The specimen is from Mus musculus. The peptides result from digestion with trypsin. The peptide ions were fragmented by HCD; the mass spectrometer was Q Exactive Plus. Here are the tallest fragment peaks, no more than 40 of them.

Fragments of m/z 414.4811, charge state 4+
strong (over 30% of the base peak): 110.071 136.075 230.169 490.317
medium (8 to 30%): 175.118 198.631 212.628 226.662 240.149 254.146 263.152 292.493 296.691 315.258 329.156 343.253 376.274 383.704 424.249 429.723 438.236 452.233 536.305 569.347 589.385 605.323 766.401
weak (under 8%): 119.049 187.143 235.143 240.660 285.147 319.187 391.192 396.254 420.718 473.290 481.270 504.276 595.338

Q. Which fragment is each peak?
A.
y1	376.274
y2	490.317
y3	589.385
b1	343.253
b2^2+	240.660
b3	595.338
b5	766.401
b5^2+	383.704
b6^2+	452.233
y2-NH3	473.290
a1	315.258
imm(H)	110.071
imm(Y)	136.075
intact tag	230.169

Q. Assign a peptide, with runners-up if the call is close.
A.
1. [+229.1629]-LHDGNHYVNK[+229.1629] (99%)

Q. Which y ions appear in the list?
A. y1, y2 and y3.

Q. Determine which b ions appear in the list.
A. b1, b2, b3, b5 and b6.

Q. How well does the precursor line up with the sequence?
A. m/z (calc) = 414.4821; error = -2.4 ppm.